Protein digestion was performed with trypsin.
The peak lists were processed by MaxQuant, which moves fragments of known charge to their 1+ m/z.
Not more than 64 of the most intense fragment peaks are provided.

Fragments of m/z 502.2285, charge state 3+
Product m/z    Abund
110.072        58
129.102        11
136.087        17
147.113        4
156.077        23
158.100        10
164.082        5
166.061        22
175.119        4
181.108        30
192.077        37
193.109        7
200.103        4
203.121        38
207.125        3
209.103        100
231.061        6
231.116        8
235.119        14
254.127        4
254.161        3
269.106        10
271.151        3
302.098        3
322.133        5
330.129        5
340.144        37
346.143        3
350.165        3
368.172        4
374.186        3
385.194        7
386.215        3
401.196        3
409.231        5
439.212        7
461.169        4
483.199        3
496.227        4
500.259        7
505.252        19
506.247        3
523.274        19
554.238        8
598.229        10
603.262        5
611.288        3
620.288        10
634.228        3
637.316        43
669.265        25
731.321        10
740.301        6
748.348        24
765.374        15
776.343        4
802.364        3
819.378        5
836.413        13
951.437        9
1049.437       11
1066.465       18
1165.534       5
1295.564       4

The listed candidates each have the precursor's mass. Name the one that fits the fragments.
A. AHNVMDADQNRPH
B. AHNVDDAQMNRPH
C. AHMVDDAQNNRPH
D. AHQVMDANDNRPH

Choose C, AHMVDDAQNNRPH. Counting the matched b and y ions gives 4 for A, 4 for B, 15 for C and 4 for D.

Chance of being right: 0.99
Fragment annotation: 110.07 imm(H); 156.08 y1; 181.11 a2; 200.10 int. AQ; 203.12 int. MV-CO; 209.10 b2; 231.06 int. DD; 231.12 int. MV; 235.12 y2-H2O; 254.16 int. RP; 269.11 int. HM; 271.15 int. NR; 302.10 int. DDA; 322.13 b3-H2O; 330.13 int. VDD; 340.14 b3; 346.14 int. MVD; 368.17 int. HMV; 385.19 int. NNR; 409.23 y3; 439.21 b4; 461.17 int. MVDD; 483.20 int. HMVD; 496.23 p-H2O^3+; 506.25 y4-NH3; 523.27 y4; 554.24 b5; 620.29 y5-NH3; 637.32 y5; 669.27 b6; 740.30 b7; 748.35 y6-NH3; 765.37 y6; 819.38 y7-NH3; 836.41 y7; 951.44 y8; 1049.44 y9-NH3; 1066.47 y9; 1165.53 y10